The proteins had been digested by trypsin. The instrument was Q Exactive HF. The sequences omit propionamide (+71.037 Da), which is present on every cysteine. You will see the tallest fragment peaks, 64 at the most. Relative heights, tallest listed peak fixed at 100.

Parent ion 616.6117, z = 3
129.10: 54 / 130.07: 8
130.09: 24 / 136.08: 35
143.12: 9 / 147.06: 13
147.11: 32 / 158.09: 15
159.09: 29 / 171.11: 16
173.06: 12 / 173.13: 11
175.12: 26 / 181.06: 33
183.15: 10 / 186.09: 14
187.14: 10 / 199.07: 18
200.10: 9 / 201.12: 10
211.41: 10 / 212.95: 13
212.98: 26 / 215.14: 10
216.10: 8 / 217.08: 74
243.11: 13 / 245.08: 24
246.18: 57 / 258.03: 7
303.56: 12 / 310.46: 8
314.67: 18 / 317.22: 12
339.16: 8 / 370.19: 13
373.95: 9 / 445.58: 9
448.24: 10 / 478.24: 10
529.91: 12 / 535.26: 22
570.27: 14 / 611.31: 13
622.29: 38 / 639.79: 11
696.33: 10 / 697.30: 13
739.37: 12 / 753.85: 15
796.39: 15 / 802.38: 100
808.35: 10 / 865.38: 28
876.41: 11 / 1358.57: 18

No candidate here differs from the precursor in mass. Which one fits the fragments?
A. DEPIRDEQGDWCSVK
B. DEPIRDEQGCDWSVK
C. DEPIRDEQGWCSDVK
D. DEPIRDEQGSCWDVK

C (DEPIRDEQGWCSDVK). Matched fragment ions of the b and y series: 9 for A, 9 for B, 11 for C and 9 for D.

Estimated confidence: confident
Interpreted peaks: y1-H2O 129.10 | y1-NH3 130.09 | y1 147.11 | internal-QG-CO 158.09 | imm(W) 159.09 | internal-QG 186.09 | a2 217.08 | b2 245.08 | y2 246.18 | y4 448.24 | y13+++ 535.26 | b5 611.31 | y5 622.29 | y11++ 697.30 | internal-PIRDEQ 739.37 | y12++ 753.85 | y13++ 802.38 | y6 808.35 | y7 865.38